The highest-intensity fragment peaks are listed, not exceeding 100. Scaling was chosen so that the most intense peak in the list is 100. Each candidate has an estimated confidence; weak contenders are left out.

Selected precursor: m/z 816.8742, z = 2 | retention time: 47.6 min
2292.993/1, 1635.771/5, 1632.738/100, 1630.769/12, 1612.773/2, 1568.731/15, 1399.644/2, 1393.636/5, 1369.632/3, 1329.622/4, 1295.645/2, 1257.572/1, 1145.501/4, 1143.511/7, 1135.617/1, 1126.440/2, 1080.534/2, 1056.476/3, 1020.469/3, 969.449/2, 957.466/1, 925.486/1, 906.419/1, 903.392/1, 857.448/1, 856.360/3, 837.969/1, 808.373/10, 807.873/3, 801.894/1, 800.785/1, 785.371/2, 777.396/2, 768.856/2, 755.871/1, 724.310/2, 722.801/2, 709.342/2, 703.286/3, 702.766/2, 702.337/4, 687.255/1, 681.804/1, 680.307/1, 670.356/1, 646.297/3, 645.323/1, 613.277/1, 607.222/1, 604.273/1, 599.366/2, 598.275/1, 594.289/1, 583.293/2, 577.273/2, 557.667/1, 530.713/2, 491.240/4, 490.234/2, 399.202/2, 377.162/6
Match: [-17.0265]-QQHLSSLQDYM[+15.9949]QR [high]
Precursor mass error: -1.4 ppm
Bond coverage: 7 of 12
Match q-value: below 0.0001
Taxon: Homo sapiens
Precursor neutral mass: 1631.734 Da
Assignments: 377.162: b3, 490.234: b4, 577.273: b5, 613.277: y4, 646.297: b6-18, 777.396: b7, 807.873: parent-18^2, 808.373: parent-17^2, 856.360: y6, 969.449: y7, 1020.469: b9, 1056.476: y8, 1143.511: y9, 1393.636: y11, 1632.738: parent

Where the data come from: The sample was prepared from Homo sapiens. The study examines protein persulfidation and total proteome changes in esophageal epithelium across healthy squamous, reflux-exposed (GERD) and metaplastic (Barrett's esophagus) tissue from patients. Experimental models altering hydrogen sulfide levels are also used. Sample details: material: esophageal biopsy. Protease for the digest: trypsin. MS used: timsTOF Pro 2.